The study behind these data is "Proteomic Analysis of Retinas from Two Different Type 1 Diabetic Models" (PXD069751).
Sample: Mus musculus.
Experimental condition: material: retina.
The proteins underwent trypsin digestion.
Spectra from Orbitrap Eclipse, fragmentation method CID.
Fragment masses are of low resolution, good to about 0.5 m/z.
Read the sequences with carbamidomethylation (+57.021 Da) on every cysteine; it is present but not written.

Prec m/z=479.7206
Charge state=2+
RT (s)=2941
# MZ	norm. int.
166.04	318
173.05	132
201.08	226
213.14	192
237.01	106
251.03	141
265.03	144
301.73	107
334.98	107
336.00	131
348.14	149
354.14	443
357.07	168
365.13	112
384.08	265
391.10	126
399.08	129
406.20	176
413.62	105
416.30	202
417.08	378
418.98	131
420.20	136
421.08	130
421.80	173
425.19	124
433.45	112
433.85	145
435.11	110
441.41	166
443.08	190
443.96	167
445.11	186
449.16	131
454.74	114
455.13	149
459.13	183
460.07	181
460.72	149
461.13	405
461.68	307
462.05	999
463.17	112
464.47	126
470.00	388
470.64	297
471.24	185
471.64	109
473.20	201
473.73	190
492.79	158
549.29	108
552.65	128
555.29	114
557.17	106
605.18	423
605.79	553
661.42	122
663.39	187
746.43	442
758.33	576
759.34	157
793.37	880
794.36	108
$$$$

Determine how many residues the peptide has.
The peptide has 8 residues.

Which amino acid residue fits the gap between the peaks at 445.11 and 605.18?
With a residue mass of 160.03, cysteine (C) with carbamidomethylation matches the gap of 160.07.

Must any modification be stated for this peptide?
No.

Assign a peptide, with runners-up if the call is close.
- TVPFCSTF [95%]

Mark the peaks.
| m/z | ion |
|---|---|
| 166.04 | y1 |
| 173.05 | a2 |
| 201.08 | b2 |
| 354.14 | y3 |
| 445.11 | b4 |
| 470.64 | parent-H2O^2+ |
| 605.18 | b5 |
| 758.33 | y6 |
| 759.34 | y6 isotope |
| 793.37 | b7 |
| 794.36 | b7 isotope |

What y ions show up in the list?
y1, y3 and y6.

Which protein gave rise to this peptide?
Transketolase (Tkt, P40142), residues 382 to 389.

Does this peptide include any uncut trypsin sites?
The peptide contains none.

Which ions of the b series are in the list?
b2, b4, b5 and b7.